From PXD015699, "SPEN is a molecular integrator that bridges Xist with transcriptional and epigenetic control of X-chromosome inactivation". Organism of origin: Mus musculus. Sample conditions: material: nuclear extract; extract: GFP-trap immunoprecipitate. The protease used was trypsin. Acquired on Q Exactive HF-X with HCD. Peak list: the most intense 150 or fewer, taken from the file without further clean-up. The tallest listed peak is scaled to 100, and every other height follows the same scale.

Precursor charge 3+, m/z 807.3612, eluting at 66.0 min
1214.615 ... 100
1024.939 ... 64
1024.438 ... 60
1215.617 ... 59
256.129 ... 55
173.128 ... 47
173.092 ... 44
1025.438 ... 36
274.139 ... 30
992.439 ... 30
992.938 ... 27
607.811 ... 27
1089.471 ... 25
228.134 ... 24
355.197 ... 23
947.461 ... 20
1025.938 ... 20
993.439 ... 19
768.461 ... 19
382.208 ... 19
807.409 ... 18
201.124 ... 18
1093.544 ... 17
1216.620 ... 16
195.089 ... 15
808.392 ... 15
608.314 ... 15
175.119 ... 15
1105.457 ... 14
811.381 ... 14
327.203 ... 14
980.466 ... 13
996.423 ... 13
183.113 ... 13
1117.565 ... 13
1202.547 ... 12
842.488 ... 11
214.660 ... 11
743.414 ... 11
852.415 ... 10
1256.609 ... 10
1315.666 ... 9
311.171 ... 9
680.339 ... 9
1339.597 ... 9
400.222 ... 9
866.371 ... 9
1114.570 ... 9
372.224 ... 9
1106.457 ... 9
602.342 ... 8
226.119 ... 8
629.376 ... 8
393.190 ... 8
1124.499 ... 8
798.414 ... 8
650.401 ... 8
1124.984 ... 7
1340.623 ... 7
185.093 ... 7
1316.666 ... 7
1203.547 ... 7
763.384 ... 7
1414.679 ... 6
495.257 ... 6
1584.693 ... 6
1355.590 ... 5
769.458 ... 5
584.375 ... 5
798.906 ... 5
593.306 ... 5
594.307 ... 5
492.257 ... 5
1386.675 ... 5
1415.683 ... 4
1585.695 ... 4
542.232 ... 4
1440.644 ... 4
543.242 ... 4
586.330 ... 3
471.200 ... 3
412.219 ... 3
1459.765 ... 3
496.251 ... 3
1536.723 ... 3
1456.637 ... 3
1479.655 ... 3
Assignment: TATVGGAMM[Oxidation]GSTHIYDMSTVMSR 90%; alternatively TATVGGAM[Oxidation]MGSTHIYDMSTVMSR 10%
Molecular formula: C98H162N28O35S4
Calculated monoisotopic mass: 2419.0640 Da
Precursor mass error: -0.9 ppm
Bond coverage: 15 of 22
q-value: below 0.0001
Taxon: Mus musculus
Residues whose order the peaks leave open: T1-A2, G5-M8, G10-S11, Y15-D16, M21-S22
Interpreted peaks (top candidate): [(1024.939, "y19++ isotope"), (1024.438, "y19++"), (256.129, "b3-H2O"), (173.092, "b2"), (1025.438, "y19++ 2nd isotope"), (274.139, "b3"), (992.439, "y19-CH4SO++"), (992.938, "y19-CH4SO++ isotope"), (1089.471, "y9"), (355.197, "b4-H2O"), (1025.938, "y19++ 3rd isotope"), (993.439, "y19-CH4SO++ 2nd isotope"), (175.119, "y1"), (811.381, "y7"), (1202.547, "y10"), (680.339, "y6"), (1339.597, "y11"), (866.371, "y15++"), (393.190, "y3"), (1124.499, "y21++"), (1203.547, "y10 isotope"), (1584.693, "y14"), (593.306, "y5"), (492.257, "y4"), (1585.695, "y14 isotope"), (1440.644, "y12"), (412.219, "b5-H2O")]